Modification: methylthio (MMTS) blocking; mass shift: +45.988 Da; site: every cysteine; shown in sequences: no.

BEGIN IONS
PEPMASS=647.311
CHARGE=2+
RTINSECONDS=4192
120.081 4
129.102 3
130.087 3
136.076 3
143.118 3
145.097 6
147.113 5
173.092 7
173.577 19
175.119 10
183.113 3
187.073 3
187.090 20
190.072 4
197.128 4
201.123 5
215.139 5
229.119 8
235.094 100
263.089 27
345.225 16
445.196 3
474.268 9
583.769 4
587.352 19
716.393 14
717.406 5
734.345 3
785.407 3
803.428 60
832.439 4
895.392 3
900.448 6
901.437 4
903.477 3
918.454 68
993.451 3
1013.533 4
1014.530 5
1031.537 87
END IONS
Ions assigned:
175.119 → y(1)+ +R
345.225 → y(3)+ +GI
474.268 → y(4)+ +E
587.352 → y(5)+ +L
716.393 → y(6)+ +E
803.428 → y(7)+ +S
918.454 → y(8)+ +D
1031.537 → y(9)+ +L
263.089 → b(2)+ +CI
900.448 → y(8)-H2O+
1013.533 → y(9)-H2O+
235.094 → a(2)+
187.073 → int(EG)
201.123 → int(LD-CO)
229.119 → int(LD)
445.196 → int(LDSE)
1014.530 → y(9)-H2O+ M+1
Top candidate: CILDSELEGIR, almost certain, 99%
Monoisotopic mass: 1292.6105 Da
Share of listed intensity explained: 79%
Bonds covered: 8 of 10
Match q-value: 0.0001
Protein match: 2-amino-3-ketobutyrate coenzyme A ligase, mitochondrial (Gcat, O88986)
Protein's organism: Mus musculus
Measured neutral mass: 1292.607 Da
Residues the ladder does not order: C1-I2, G9-I10

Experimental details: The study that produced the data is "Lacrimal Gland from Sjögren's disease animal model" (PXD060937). The specimen is from Mus musculus. Experimental condition: material: lacrimal gland; strain: BALB/c; health: healthy control; time: 38 weeks of age; extract: urea lysate, S-Trap tryptic digest. Proteins were cut into peptides with trypsin. Setup: Orbitrap Fusion ETD, HCD.